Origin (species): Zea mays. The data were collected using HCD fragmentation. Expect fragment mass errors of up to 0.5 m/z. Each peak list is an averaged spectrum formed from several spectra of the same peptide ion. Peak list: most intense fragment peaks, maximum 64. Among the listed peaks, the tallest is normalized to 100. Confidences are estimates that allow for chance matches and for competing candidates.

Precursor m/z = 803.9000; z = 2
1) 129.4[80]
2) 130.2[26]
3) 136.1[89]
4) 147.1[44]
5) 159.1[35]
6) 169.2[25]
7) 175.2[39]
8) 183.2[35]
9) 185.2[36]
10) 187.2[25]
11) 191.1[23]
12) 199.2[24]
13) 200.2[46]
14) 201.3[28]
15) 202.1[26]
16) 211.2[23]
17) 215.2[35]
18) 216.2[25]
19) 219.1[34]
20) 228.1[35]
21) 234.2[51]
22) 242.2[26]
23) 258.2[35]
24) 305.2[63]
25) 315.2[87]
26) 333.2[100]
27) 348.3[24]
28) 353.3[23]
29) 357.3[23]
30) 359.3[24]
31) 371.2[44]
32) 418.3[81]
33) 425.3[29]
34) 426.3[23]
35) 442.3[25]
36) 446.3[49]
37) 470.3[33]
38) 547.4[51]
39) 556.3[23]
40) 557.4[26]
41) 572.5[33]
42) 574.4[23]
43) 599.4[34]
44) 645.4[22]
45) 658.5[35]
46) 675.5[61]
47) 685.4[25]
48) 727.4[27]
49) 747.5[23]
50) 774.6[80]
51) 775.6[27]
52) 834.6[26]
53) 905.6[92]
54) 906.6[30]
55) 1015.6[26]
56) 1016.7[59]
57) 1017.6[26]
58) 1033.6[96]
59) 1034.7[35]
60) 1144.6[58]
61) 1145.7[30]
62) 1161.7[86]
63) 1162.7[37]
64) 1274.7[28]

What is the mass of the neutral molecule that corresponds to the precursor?
It comes to 1605.785 Da, via (m/z − 1.00728) × 2.

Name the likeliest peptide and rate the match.
MSNLQQMVQELASK
Confidence: near certain, 99%
Alternative assignments: n/a

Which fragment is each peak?
* 147.1 = y1
* 191.1 = a2
* 219.1 = b2
* 234.2 = y2
* 305.2 = y3 or a3
* 315.2 = b3-H2O
* 333.2 = b3
* 418.3 = y4
* 446.3 = b4
* 547.4 = y5
* 556.3 = b5-H2O
* 557.4 = b5-NH3
* 574.4 = b5
* 675.5 = y6
* 685.4 = b6-NH3
* 774.6 = y7
* 775.6 = y7 M+1
* 905.6 = y8
* 906.6 = y8 M+1
* 1015.6 = y9-H2O
* 1033.6 = y9
* 1034.7 = y9 M+1
* 1161.7 = y10
* 1162.7 = y10 M+1
* 1274.7 = y11

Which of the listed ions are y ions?
y1, y2, y4, y5, y6, y7, y8, y9, y10 and y11.

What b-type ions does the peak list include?
b2, b3, b4 and b5.